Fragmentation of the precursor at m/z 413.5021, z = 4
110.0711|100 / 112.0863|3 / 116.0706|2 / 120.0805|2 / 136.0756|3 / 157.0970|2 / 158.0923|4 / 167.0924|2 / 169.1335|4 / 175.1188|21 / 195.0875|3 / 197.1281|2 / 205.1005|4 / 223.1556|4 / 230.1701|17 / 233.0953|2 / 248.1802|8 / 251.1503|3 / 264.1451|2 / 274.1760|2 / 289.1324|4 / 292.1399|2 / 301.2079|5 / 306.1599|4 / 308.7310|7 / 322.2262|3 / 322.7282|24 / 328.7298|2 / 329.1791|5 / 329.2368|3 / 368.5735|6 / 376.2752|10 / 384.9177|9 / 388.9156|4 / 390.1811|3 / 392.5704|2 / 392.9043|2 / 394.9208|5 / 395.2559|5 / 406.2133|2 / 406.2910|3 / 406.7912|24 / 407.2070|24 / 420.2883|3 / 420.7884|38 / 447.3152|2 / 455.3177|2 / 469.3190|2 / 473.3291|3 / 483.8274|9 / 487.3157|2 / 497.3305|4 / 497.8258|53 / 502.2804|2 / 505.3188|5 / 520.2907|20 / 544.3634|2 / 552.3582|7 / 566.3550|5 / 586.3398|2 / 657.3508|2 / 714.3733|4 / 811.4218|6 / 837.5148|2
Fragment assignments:
| m/z | ion |
|---|---|
| 175.12 | y1 +R |
| 306.16 | y2 +M |
| 407.21 | y3 +T |
| 520.29 | y4 +I |
| 657.35 | y5 +H |
| 329.18 | y5++ |
| 714.37 | y6 +G |
| 811.42 | y7 +P |
| 406.21 | y7++ |
| 322.73 | b2++ +[+229.1629]-GK[+229.1629] |
| 420.79 | b4++ +PV |
| 469.32 | b5++ +P |
| 497.83 | b6++ +G |
| 566.36 | b7++ +H |
| 158.09 | y1-NH3 |
| 289.13 | y2-NH3 |
| 390.18 | y3-NH3 |
| 502.28 | y4-H2O |
| 167.09 | internal GH-CO |
| 169.13 | internal PV-CO |
| 195.09 | internal GH |
| 197.13 | internal PV |
| 205.10 | internal TM-CO |
| 223.16 | internal HI-CO |
| 233.10 | internal TM |
| 251.15 | internal HI |
| 292.14 | internal PGH |
| 455.32 | internal K[+229.1629]P |
| 110.07 | Imm-H |
| 112.09 | Imm-R-NH3 |
| 230.17 | whole tag |
Sequence: [+229.1629]-GK[+229.1629]PVPGHITMR 99%
PTMs: a TMT 6/10/11-plex tag on the N-terminus and a TMT 6/10/11-plex tag on K2
Formula: C68[13C]8H129N19[15N]2O17S
Theoretical neutral mass: 1649.9805 Da
Precursor error: -0.7 ppm
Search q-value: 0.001
From protein: Alpha-2-macroglobulin (A2M, A0A8C0PDB0)
Specificity: one end was not made by the enzyme

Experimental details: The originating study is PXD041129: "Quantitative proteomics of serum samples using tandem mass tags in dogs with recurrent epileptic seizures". Origin (species): Canis lupus. The sample: material: serum. Proteolysis was carried out with trypsin. Instrument used: Q Exactive.